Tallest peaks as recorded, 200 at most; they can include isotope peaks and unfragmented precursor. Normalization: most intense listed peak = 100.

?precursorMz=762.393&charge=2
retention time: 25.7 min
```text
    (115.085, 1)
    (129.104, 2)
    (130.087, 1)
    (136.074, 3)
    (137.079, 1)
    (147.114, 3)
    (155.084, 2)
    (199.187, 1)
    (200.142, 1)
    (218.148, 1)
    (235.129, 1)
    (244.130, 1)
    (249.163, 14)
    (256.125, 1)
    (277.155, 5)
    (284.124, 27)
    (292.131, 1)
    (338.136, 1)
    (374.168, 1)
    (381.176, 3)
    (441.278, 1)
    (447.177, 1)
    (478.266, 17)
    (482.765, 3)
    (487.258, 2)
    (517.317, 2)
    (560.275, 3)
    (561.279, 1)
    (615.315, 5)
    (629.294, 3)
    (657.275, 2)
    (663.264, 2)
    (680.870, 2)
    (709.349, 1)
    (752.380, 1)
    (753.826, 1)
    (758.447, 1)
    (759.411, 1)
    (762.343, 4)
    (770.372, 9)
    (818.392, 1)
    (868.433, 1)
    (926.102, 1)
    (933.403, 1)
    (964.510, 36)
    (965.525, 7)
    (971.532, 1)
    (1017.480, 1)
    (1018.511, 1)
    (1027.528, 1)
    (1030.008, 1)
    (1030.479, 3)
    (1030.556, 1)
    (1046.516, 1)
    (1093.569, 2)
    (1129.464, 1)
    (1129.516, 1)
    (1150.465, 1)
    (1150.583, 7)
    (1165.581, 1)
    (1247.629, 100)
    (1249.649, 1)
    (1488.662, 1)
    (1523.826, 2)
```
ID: YIPGEPEFIPYAK
Probability correct: 99%
PTMs: none; Matched intensity: 77%; Bond coverage: 8 of 12; Observed mass: 1522.771 Da; Residues the ladder does not order: P6-I9, P10-Y11
Fragment annotation: 129.10 (y(1)-H2O), 130.09 (y(1)-NH3), 136.07 (imm Y), 147.11 (y(1)), 155.08 (internal-PG), 200.14 (y(2)-H2O), 218.15 (y(2)), 249.16 (a(2)), 277.16 (b(2)), 284.12 (internal-PGE), 381.18 (internal-PGEP), 478.27 (y(4)), 482.77 (y(8)(2+)), 487.26 (internal-PEFI), 560.28 (b(5)), 561.28 (b(5)+i), 615.32 (y(11)-H2O(2+)), 680.87 (y(12)(2+)), 964.51 (y(8)), 1046.52 (b(9)), 1093.57 (y(9)), 1150.58 (y(10)), 1247.63 (y(11))

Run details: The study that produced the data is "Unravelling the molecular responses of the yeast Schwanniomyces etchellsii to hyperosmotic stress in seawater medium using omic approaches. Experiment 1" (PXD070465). Experimental condition: organism: Schwanniomyces etchellsii; strain: CECT 11406; material: yeast cells. Proteolysis was carried out with trypsin. The instrument in this experiment was TripleTOF 6600+.